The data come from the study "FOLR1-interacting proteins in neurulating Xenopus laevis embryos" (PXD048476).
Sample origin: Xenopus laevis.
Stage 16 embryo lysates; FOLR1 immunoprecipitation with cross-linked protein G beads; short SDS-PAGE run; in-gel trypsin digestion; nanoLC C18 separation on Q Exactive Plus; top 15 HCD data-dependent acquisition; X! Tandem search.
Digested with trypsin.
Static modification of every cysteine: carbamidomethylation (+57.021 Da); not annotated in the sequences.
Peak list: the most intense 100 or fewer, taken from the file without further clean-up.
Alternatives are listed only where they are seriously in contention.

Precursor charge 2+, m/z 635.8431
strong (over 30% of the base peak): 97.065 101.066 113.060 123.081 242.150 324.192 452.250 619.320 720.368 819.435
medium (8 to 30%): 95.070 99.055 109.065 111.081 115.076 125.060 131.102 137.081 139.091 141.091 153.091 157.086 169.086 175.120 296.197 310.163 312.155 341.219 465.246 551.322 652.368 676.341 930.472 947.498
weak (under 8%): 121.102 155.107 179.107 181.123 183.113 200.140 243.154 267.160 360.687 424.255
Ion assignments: [(175.12, "y1 +R"), (619.32, "y5"), (310.16, "y5 2+"), (720.37, "y6 +T"), (360.69, "y6 2+"), (819.44, "y7 +V"), (947.50, "y8 +Q"), (324.19, "b3 +[-17.0265]-QVL"), (452.25, "b4 +Q"), (551.32, "b5 +V"), (652.37, "b6 +T"), (930.47, "y8-NH3"), (465.25, "y8-H2O 2+"), (183.11, "a2"), (296.20, "a3"), (424.26, "a4"), (242.15, "int. LQ"), (341.22, "int. VLQ"), (243.15, "int. LQ iso1")]
Best candidate: [-17.0265]-QVLQVTPFAER
Estimated confidence: 99%
PTMs: cyclisation to pyroglutamate on the N-terminus | Chemical formula: C58H91N15O17 | Intensity explained: 58% | Bonds covered: 5 of 10 | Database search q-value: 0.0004 | Residues whose order the peaks leave open: Q1-L3, P7-E10